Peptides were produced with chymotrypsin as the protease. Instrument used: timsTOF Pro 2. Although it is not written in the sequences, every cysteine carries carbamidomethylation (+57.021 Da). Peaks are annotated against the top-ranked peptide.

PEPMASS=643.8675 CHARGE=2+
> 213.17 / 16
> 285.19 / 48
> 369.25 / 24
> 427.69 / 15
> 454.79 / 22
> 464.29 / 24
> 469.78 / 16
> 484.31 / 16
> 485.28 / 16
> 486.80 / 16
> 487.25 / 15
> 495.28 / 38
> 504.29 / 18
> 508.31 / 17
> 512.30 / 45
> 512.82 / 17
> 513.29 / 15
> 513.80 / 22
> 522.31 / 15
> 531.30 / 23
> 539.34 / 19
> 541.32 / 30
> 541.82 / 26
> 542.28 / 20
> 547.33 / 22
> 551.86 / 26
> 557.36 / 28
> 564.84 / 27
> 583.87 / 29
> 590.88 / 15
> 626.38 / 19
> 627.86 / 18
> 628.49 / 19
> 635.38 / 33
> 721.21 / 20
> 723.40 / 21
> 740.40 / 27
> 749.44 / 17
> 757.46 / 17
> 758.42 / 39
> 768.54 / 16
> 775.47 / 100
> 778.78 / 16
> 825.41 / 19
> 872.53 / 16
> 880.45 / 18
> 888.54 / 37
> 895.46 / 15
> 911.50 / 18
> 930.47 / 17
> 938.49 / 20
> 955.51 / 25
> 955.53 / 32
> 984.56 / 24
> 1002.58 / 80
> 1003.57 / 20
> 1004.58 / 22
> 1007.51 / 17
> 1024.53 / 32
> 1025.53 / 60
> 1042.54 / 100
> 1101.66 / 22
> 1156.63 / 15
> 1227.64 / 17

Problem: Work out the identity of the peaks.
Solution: y7 775.47; y8 +L 888.54; y9 +N 1002.58; y10 +V 1101.66; b5 512.30; b9 955.53; b10 +S 1042.54; y7-H2O 757.46; y7-NH3 758.42; y9-H2O 984.56; b8-NH3 825.41; b9-NH3 938.49; b10-H2O 1024.53; b10-NH3 1025.53; prec-NH3²⁺ 635.38; y9+i 1003.57; y9+2i 1004.58

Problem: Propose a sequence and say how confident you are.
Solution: ANVNLSKDLSLL (almost certain)

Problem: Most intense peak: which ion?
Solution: The peak at m/z 1042.54 is b10: the first 10 residues (ANVNLSKDLS), charge 1+.

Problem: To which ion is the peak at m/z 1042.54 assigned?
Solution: Identity of m/z 1042.54: b10 - the first 10 residues (ANVNLSKDLS), charge 1+.

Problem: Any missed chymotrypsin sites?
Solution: The enzyme failed to cut after L5, L9 and L11, giving a count of 3.